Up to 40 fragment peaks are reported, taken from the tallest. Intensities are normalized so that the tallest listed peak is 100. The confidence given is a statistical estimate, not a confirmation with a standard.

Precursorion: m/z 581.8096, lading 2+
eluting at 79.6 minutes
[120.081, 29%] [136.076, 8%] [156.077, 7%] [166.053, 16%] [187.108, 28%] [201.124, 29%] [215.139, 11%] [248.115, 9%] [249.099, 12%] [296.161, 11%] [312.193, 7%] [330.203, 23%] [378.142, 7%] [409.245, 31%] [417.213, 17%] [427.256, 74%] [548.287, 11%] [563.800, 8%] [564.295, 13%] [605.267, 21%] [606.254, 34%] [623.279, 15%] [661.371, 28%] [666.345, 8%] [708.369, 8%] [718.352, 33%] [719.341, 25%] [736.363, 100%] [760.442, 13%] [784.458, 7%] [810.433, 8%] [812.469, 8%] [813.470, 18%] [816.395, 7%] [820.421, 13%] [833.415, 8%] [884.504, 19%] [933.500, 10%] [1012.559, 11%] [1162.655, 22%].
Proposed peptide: QHEIDLPPTI
Certainty: 90%
Modifications: none | Calculated mass: 1161.6030 Da | Matched intensity: 59% | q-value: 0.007 | Neutral mass: 1161.605 Da | Order taken from the database: Q1-D5, P8-I10
Interpreted peaks:
y2-H2O: 215.14
b2-H2O: 248.12
b2-NH3: 249.10
PPT internal: 296.16
y3-H2O: 312.19
y3: 330.20
b3-NH3: 378.14
y4-H2O: 409.25
b7²⁺: 417.21
y4: 427.26
b5-H2O: 605.27
b5-NH3: 606.25
b5: 623.28
a6: 708.37
b6-H2O: 718.35
b6-NH3: 719.34
b6: 736.36
b7-NH3: 816.40
b7: 833.42

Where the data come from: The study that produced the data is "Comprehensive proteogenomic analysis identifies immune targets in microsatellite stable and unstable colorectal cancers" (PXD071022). This sample is of Homo sapiens origin. Enzyme: none (no digestion step). The mass spectrometer was Orbitrap Ascend.